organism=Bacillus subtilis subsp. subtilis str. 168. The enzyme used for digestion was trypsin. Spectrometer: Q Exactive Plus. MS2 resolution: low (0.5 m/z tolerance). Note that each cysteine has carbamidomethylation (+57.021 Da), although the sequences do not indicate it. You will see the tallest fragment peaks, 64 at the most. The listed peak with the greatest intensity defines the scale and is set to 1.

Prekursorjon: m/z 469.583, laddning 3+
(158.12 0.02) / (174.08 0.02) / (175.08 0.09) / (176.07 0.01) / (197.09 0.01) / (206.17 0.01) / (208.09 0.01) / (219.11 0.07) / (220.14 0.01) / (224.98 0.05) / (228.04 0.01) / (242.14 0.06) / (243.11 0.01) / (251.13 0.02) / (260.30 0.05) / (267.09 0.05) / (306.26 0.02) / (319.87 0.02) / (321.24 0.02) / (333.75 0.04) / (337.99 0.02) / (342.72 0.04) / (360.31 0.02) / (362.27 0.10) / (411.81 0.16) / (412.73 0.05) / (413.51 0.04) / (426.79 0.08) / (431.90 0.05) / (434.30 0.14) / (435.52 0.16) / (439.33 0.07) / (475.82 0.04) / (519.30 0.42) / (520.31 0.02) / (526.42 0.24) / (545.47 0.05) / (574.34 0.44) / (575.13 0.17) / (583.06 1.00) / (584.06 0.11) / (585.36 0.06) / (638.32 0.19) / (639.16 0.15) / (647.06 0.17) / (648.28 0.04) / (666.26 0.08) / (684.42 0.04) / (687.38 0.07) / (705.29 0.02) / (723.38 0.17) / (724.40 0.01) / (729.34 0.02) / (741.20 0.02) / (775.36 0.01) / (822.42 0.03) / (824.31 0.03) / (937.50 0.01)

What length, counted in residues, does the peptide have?
Residue count: 12.

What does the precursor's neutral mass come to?
It is 1405.727 Da, since (m/z − 1.00728) × 3 gives that value.

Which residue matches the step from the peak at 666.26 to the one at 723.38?
The gap amounts to 57.12; the matching residue is glycine (G) at residue mass 57.02.

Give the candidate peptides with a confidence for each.
1. ELLTQVGM[+15.9949]PFQK - 99%

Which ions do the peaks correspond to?
y4 2+ 260.30, b6 2+ 342.72, y6 2+ or b7-H2O 2+ 362.27, y7 2+ 411.81, b4-H2O 439.33, y8 2+ 475.82, y4 519.30, y4 isotope 520.31, y9 2+ 526.42, y10 2+ 583.06, b5 585.36, y5 666.26, b6 684.42, y6 723.38, y6 isotope 724.40, y7 822.42

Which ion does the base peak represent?
Peak m/z 583.06 -> y10 2+: the last 10 residues (LTQVGMPFQK), charge 2+.